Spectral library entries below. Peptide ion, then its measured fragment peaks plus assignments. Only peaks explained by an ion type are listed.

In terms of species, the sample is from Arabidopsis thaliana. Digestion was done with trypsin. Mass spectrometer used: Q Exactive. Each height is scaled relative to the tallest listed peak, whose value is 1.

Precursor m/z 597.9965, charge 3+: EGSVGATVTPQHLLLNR
495.799, 0.385 <y(8)^2+>
515.331, 0.084 <y(4)>
546.319, 0.309 <y(9)^2+>
595.850, 0.085 <y(10)^2+>
628.418, 0.087 <y(5)>
637.369, 0.048 <y(11)-H2O^2+>
646.372, 0.129 <y(11)^2+>
681.896, 0.115 <y(12)^2+>
701.393, 0.110 <y(13)-H2O^2+>
710.412, 0.376 <y(13)^2+>
765.477, 0.262 <y(6)>
990.587, 1.000 <y(8)>
1091.640, 0.378 <y(9)>
Chance of being right: 99%

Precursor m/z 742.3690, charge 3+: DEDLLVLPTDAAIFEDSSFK
385.170, 0.136 <PTDA internal>
441.272, 0.081 <DLLV internal>
473.190, 0.261 <b(4)>
586.271, 0.146 <b(5)>
685.336, 0.178 <b(6)>
712.312, 0.253 <y(6)>
714.339, 0.187 <y(13)^2+>
798.420, 0.075 <b(7)>
859.384, 1.000 <y(7)>
972.466, 0.406 <y(8)>
1043.510, 0.340 <y(9)>
1229.567, 0.321 <y(11)>
1330.619, 0.223 <y(12)>
1427.667, 0.382 <y(13)>
Chance of being right: 99%